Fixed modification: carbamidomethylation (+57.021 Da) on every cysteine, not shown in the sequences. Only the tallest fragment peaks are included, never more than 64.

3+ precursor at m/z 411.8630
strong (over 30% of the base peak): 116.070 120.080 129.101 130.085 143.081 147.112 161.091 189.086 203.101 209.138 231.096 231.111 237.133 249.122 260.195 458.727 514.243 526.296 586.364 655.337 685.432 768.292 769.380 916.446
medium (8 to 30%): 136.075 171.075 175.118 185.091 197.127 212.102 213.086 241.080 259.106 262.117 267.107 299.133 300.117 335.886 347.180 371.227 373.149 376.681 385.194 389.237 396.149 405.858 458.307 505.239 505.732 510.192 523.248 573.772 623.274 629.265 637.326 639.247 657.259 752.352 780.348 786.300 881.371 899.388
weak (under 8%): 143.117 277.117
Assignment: STEFNEHELK (confidence 99%)
Modified residues: none
Chemical formula: C53H80N14O20
Source protein: Visinin-like protein 1 (VSNL1, P62760)
Protein positions: 19-28
Labelled peaks:
mz,ion
147.112,y1
260.195,y2
389.237,y3
526.296,y4
655.337,y5
769.380,y6
385.194,y6^2
916.446,y7
458.727,y7^2
523.248,y8^2
573.772,y9^2
189.086,b2
129.101,y1-H2O
130.085,y1-NH3
371.227,y3-H2O
637.326,y5-H2O
752.352,y6-NH3
376.681,y6-NH3^2
514.243,y8-H2O^2
171.075,b2-H2O
300.117,b3-H2O
161.091,a2
405.858,prec-H2O^3
203.101,TE-CO internal
213.086,TE-H2O internal
231.096,TE internal
249.122,EF-CO internal
259.106,EF-H2O internal
262.117,FN internal
267.107,EH internal
277.117,EF internal
396.149,EHE internal
510.192,NEHE internal
120.080,F immonium

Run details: The sample was obtained from Homo sapiens. Proteins were digested with trypsin. The peptide ions were fragmented by HCD; the mass spectrometer was Orbitrap Fusion Lumos.